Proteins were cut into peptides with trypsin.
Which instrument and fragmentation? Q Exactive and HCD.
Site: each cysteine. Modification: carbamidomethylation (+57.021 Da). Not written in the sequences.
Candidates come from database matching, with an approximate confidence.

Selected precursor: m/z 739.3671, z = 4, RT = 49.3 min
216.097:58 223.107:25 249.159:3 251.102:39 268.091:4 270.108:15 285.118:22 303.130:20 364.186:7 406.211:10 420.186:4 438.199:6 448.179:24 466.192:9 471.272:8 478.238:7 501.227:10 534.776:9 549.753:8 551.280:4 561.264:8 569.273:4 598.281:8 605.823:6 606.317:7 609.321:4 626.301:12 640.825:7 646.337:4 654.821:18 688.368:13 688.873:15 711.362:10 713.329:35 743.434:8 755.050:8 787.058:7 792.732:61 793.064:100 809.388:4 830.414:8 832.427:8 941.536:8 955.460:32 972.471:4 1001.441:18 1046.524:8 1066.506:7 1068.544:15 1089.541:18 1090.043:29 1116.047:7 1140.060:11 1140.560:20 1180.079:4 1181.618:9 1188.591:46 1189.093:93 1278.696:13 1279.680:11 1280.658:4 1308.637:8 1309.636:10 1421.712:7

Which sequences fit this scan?
* SQSYIPTSGCRPSTGPPLIK[GG]SGYCVK 0.99

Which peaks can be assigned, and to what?
216.097 [b2] | 223.107 [SY-CO internal] | 251.102 [SY internal] | 285.118 [b3-H2O] | 303.130 [b3] | 364.186 [SYI internal] | 406.211 [y3] | 438.199 [a4] | 448.179 [b4-H2O] | 466.192 [b4] | 478.238 [y7^2] | 534.776 [y8^2] | 561.264 [b5-H2O] | 569.273 [y4] | 626.301 [y5] | 688.368 [y11^2] | 688.873 [y11^2 iso1] | 713.329 [y6] | 792.732 [y21^3] | 793.064 [y21^3 iso1] | 830.414 [y22^3] | 955.460 [y7] | 1068.544 [y8] | 1089.541 [y19^2] | 1090.043 [y19^2 iso1] | 1140.060 [y20^2] | 1140.560 [y20^2 iso1] | 1180.079 [y21-NH3^2] | 1181.618 [y9] | 1188.591 [y21^2] | 1189.093 [y21^2 iso1] | 1278.696 [y10]

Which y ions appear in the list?
y3, y4, y5, y6, y7, y8, y9, y10, y11, y19, y20, y21 and y22.